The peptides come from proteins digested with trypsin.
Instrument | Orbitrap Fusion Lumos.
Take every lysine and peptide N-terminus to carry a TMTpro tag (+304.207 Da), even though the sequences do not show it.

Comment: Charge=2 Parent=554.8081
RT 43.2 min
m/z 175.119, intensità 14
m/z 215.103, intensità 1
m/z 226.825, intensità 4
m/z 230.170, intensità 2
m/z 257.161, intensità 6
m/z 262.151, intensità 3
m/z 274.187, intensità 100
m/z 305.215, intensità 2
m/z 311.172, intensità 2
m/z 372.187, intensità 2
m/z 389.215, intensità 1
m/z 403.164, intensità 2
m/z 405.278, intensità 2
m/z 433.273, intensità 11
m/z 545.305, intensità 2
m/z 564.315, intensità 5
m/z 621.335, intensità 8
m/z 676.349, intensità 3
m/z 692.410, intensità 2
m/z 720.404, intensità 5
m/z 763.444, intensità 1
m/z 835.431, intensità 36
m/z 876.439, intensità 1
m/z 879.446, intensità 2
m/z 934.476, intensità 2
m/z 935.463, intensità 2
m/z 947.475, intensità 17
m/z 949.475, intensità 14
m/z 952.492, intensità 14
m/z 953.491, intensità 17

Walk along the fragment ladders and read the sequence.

Since the precursor at m/z 554.8081 has charge 2+, its neutral mass is 1107.602 Da.

In the y series, reading runs from the C-terminus and begins at water plus a proton (19.018):
y1 175.119: +156.101 = R
y2 274.187: +99.068 = V
y3 389.215: +115.028 = D
y? 545.305: +156.090 = perhaps R, or G + V (order unknown)
y? 676.349: +131.044 = M
Mass difference, last y ion to MH+: 432.26 = Q with the terminal +304.21

b series, N-terminal residue first, counted from a proton (1.007):
b1 433.273: +432.266 = Q with the terminal +304.21
b2 564.315: +131.042 = M
b3 621.335: +57.020 = G
b4 720.404: +99.069 = V
b5 835.431: +115.027 = D
Between the last b ion and the whole peptide (MH+ - H2O): 255.17 = perhaps R + V (order unknown)

It matches QMGVDVR, which is 1107.603 Da by calculation.

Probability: 0.99
Fragment assignments: 175.119 y1; 215.103 int. VD; 257.161 y2-NH3; 274.187 y2; 305.215 cleaved tag; 372.187 y3-NH3; 389.215 y3; 403.164 int. MGVD; 405.278 a1; 433.273 b1; 545.305 y5; 564.315 b2; 621.335 b3; 676.349 y6; 692.410 a4; 720.404 b4; 835.431 b5